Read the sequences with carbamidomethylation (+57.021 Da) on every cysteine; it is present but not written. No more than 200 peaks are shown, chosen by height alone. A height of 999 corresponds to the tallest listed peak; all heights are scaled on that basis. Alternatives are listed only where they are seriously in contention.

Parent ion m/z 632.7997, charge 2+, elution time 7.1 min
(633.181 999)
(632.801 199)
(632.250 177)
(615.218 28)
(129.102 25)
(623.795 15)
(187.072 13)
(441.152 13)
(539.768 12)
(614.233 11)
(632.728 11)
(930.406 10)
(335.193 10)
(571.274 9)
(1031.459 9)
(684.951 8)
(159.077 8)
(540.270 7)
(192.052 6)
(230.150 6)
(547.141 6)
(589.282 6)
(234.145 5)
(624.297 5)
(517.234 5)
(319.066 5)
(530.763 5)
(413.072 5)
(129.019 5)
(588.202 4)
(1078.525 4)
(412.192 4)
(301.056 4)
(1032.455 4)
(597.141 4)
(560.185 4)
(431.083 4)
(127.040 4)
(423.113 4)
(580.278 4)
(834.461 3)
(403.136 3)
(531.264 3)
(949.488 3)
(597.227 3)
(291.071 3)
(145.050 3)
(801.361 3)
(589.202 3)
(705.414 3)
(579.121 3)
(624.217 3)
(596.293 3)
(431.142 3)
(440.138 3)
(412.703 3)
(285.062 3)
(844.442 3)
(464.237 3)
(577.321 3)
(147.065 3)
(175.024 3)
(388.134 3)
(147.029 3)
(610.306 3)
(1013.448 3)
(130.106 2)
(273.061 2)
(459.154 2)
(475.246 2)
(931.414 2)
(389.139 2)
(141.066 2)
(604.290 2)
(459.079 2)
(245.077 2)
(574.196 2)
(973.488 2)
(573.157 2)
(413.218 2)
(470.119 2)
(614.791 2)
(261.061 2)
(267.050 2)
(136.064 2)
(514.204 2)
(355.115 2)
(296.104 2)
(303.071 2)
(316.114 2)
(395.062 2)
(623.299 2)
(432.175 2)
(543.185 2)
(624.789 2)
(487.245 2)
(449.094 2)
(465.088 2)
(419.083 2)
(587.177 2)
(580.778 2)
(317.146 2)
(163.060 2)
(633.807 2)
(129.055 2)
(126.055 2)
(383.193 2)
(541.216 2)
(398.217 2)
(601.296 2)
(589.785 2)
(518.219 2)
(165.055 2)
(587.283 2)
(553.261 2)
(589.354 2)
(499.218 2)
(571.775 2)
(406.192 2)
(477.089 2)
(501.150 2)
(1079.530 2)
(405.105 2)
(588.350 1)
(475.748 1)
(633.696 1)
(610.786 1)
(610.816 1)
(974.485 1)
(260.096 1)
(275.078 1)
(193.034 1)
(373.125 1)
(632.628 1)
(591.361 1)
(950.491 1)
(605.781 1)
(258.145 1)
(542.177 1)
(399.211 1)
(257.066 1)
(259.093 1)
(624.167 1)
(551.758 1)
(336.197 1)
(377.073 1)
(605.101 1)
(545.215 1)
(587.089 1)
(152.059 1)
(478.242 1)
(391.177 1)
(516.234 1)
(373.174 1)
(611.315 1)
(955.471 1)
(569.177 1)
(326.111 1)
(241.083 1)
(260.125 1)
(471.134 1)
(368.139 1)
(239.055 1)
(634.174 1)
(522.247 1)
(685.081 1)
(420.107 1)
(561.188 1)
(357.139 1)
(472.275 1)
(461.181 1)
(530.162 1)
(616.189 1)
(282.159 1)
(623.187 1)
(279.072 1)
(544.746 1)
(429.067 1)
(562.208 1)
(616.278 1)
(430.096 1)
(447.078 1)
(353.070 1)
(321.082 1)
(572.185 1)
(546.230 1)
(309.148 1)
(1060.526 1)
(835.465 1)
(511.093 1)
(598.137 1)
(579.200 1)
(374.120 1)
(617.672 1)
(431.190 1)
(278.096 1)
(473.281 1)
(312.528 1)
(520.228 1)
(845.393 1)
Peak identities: 234.145: y2 | 335.193: y3 | 464.237: y4 | 577.321: y5 | 705.414: y6 | 834.461: y7 | 949.488: y8 | 475.246: y8++ | 1078.525: y9 | 539.768: y9++ | 604.290: y10++ | 187.072: b2 | 316.114: b3 | 431.142: b4 | 560.185: b5 | 801.361: b7 | 930.406: b8 | 1031.459: b9 | 516.234: b9++ | 580.278: b10++ | 1060.526: y9-H2O | 530.763: y9-H2O++ | 542.177: b5-H2O | 1013.448: b9-H2O | 571.274: b10-H2O++ | 159.077: a2 | 623.795: prec-H2O++ | 632.801: prec++ | 373.174: int DEK | 374.120: int EED | 472.275: int KLET | 336.197: y3 13C | 475.748: y8++ 13C | 531.264: y9-H2O++ 13C | 540.270: y9++ 13C | 561.188: b5 13C | 571.775: b10-H2O++ 13C | 580.778: b10++ 13C | 624.297: prec-H2O++ 13C | 624.789: prec-H2O++ 13C2 | 835.465: y7 13C | 931.414: b8 13C | 950.491: y8 13C | 1032.455: b9 13C | 1079.530: y9 13C
Matches:
1. GEEDEKLETKS [0.99]
Formula: C51H85N13O24; Calculated mass: 1263.5830 Da; Source protein: Transmembrane protein 65 (TMEM65, Q6PI78); Taxon: Homo sapiens; Measured neutral mass: 1263.585 Da; Residues the ladder does not order: none

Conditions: Species of origin: Homo sapiens. Sample details: strain: A375; material: melanoma cells; extract: MHC class I immunopeptides (mild acid elution); method: Orbitrap Astral, data dependent acquisition. Was there a digestion step? No, the peptides were measured without protease treatment. These are HCD spectra.